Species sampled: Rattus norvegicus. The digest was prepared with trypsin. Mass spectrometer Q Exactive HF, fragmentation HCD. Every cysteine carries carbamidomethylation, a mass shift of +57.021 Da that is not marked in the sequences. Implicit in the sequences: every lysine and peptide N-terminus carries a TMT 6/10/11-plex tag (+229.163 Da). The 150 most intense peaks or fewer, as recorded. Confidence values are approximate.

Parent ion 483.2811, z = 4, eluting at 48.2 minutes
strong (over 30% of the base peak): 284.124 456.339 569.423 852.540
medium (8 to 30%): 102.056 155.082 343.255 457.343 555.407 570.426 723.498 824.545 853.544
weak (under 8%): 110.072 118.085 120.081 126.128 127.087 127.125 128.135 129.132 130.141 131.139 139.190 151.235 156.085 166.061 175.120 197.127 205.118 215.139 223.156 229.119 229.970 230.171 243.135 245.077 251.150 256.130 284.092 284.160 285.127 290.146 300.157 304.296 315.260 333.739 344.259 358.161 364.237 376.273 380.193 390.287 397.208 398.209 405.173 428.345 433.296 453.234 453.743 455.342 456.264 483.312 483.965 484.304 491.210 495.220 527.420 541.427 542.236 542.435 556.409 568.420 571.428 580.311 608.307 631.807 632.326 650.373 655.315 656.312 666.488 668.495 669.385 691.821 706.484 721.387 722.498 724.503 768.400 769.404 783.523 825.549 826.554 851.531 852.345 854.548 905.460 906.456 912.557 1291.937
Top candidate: LIVLDEIHLLHDDR (firm)
Monoisotopic mass: 1929.0887 Da
Error: +3.4 ppm
Cleavages seen: 13 of 13
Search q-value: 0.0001
Interpreted peaks: 175.120 y1 | 290.146 y2 | 405.173 y3 | 542.236 y4 | 655.315 y5 | 768.400 y6 | 905.460 y7 | 453.234 y7^2+ | 631.807 y10^2+ | 343.255 b1 | 456.339 b2 | 555.407 b3 | 668.495 b4 | 783.523 b5 | 912.557 b6 | 315.260 a1 | 428.345 a2 | 358.161 internal LDE | 364.237 internal IHL | 380.193 internal EIH | 495.220 internal DEIH | 102.056 immonium E | 110.072 immonium H | 230.171 whole tag | 126.128 tag reporter | 127.125 tag reporter | 128.135 tag reporter | 129.132 tag reporter | 130.141 tag reporter | 131.139 tag reporter | 344.259 b1 isotope | 457.343 b2 isotope | 556.409 b3 isotope | 769.404 y6 isotope | 906.456 y7 isotope